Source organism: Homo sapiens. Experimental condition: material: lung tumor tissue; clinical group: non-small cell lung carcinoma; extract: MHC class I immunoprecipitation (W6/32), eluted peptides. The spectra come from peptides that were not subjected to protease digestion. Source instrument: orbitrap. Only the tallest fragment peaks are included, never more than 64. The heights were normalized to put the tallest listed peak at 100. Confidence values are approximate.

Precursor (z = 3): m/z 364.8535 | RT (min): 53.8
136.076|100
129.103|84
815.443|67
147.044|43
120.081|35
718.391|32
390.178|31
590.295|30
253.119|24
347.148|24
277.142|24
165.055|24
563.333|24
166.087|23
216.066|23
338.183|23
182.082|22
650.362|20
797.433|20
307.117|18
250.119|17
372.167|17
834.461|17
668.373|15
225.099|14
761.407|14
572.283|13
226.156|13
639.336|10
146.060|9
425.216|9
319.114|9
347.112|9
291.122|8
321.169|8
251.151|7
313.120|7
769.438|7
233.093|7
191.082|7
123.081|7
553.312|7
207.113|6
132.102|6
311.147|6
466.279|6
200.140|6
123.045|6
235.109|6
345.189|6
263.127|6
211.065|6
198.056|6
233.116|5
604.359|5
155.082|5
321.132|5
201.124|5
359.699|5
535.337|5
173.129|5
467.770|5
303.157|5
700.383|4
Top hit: NYPKSIHSF
Conf.: 0.99
Competing matches: nothing close
Molecular formula: C51H73N13O14; Calculated mass: 1091.5400 Da; Mass error: -1.2 ppm; Intensity explained: 53%; Bond coverage: 6 of 8; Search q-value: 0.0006; Precursor neutral mass: 1091.539 Da
Ions assigned: 166.087 y1 | 253.119 y2 | 390.178 y3 | 718.391 y6 | 359.699 y6(2+) | 815.443 y7 | 590.295 b5 | 235.109 y2-18 | 372.167 y3-18 | 700.383 y6-18 | 797.433 y7-18 | 572.283 b5-18 | 250.119 a2 | 173.129 internal SI-28 | 201.124 internal SI | 225.099 internal HS | 226.156 internal PK | 251.151 internal IH | 338.183 internal SIH | 425.216 internal SIHS | 466.279 internal KSIH | 563.333 internal PKSIH | 650.362 internal PKSIHS | 120.081 Imm-F | 136.076 Imm-Y